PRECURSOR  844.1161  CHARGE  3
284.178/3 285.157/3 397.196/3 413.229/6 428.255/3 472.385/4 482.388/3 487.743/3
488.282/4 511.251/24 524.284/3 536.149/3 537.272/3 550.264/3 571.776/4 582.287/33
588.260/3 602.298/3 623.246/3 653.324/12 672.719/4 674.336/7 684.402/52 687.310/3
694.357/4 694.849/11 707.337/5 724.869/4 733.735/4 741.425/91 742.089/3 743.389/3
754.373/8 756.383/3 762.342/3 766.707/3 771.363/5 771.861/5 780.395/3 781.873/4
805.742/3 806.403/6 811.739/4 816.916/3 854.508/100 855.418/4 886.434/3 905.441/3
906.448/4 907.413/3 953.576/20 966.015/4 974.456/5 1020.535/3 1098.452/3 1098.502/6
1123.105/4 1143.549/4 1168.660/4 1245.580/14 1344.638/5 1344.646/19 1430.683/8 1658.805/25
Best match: NAVFPARTNTEFVEVISRSHVR via the M+1 peak (confidence 0.20) / NAVFPARTN[+0.9840]TEFVEVISRSHVR (confidence 0.05)
Neutral mass: 2529.326 Da (M+1 peak)
Peaks accounted for, taking the likeliest candidate: 854.508 is y7, 741.425 is y6, 1658.805 is b15-NH3, 953.576 is y8, 1123.105 is y19 2+, 780.395 is b14-NH3 2+, 285.157 is b3

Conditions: The enzyme used for digestion was trypsin. Tandem mass spectra were obtained on Q Exactive.